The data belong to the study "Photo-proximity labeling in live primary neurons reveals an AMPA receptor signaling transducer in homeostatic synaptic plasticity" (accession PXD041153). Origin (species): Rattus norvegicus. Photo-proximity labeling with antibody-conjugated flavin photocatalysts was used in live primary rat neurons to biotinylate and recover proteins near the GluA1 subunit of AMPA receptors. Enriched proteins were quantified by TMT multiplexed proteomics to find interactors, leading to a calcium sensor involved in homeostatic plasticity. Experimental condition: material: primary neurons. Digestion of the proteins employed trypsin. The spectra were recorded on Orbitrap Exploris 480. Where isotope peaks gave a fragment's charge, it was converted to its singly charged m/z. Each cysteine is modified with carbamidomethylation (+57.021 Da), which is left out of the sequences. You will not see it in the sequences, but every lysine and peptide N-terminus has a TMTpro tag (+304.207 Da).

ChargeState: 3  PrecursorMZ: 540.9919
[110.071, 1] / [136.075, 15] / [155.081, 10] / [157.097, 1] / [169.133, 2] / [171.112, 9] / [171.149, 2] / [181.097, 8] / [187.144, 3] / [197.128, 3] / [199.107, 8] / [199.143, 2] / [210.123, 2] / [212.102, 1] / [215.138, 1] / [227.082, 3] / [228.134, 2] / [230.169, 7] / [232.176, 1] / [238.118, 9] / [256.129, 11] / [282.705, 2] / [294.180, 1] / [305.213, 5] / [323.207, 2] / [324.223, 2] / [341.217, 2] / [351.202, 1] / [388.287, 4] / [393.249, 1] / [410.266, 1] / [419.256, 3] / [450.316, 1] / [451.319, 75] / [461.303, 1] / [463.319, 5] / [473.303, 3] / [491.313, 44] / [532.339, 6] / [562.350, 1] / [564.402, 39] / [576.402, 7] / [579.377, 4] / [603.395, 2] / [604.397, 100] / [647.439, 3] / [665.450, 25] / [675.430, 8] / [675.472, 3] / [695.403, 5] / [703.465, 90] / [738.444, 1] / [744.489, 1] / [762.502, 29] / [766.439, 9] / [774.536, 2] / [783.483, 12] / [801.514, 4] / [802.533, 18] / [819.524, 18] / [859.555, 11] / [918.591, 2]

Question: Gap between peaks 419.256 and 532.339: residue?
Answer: The two peaks differ by 113.083; this matches leucine or isoleucine (L/I), residue mass 113.084.

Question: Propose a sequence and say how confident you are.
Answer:
- NLYAYIQK (confidence 98%)

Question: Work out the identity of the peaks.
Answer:
- y1, 451.319
- y2, 579.377
- b1, 419.256
- b2, 532.339
- b3, 695.403
- b4, 766.439
- y2-NH3, 562.350
- y3-NH3, 675.430
- a4, 738.444
- imm(Y), 136.075
- whole tag, 305.213